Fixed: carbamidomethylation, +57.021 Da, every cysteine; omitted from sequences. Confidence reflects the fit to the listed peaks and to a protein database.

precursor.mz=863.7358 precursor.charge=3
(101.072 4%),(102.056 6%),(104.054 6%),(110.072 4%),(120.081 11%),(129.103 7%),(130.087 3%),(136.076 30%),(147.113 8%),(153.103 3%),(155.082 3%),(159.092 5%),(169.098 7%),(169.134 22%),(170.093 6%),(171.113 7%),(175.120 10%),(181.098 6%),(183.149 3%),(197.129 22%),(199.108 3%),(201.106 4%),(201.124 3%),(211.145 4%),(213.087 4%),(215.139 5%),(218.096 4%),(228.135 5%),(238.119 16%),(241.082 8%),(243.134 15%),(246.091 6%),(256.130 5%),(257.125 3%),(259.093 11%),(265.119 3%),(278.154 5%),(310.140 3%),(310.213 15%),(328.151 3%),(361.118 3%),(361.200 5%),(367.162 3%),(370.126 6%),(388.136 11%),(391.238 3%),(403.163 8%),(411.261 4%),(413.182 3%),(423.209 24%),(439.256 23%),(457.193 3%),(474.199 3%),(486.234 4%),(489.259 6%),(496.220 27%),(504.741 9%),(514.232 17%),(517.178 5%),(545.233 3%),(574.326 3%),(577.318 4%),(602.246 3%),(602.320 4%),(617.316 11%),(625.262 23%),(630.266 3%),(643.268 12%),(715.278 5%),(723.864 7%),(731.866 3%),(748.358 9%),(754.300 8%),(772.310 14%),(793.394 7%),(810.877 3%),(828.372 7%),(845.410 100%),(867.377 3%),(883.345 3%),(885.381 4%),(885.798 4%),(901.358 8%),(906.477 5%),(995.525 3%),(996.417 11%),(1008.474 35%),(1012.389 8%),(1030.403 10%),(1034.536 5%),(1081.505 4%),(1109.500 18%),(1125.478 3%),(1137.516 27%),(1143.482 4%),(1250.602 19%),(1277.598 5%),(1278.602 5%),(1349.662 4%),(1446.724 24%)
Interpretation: [Gln->pyro-Glu]-QFGPTEEEEIPVLEYPMQQWR
Probability correct: 99%
Modified residues: cyclisation to pyroglutamate on the N-terminus
Elemental formula: C118H169N27O37S
Cleavages seen: 17 of 20
From protein: Peroxisomal acyl-coenzyme A oxidase 3 (ACOX3, O15254)
Protein's organism: Homo sapiens
Precursor neutral mass: 2588.186 Da
Residues whose order the peaks leave open: Q1-P4
Annotated peaks:
immonium Q 101.07
immonium E 102.06
immonium M 104.05
immonium F 120.08
immonium Y 136.08
GP internal 155.08
immonium W 159.09
PV-CO internal 169.13
PT-CO internal 171.11
y1 175.12
PT-H2O internal 181.10
IP-CO internal 183.15
PV internal 197.13
PT internal 199.11
IP internal 211.15
EI-CO internal 215.14
GPT-H2O internal 238.12
EE-H2O internal 241.08
EI internal 243.13
GPT internal 256.13
QQ internal 257.13
EE internal 259.09
PTE-H2O internal 310.14
IPV internal 310.21
PTE internal 328.15
y2 361.20
EEE-H2O internal 370.13
EEE internal 388.14
b4 413.18
y6++ 423.21
EIPV internal 439.26
PTEE internal 457.19
a5 486.23
y3 489.26
b5-H2O 496.22
y7++ 504.74
b5 514.23
EEEE internal 517.18
PVLEY internal 602.32
y4 617.32
b6-H2O 625.26
b6 643.27
PTEEEE internal 715.28
y11++ 723.86
y5 748.36
b7-H2O 754.30
b7 772.31
y6 845.41
b8-H2O 883.35
b8 901.36
y7 1008.47
b9-H2O 1012.39
b9 1030.40
b10-H2O 1125.48
y8 1137.52
b10 1143.48
y9 1250.60
y10 1349.66
y11 1446.72

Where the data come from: The sample is from Homo sapiens. Experimental condition: material: kidney tissue; method: LC-MS/MS, Q Exactive HF. The proteins had been digested by trypsin. Fragmentation type: HCD.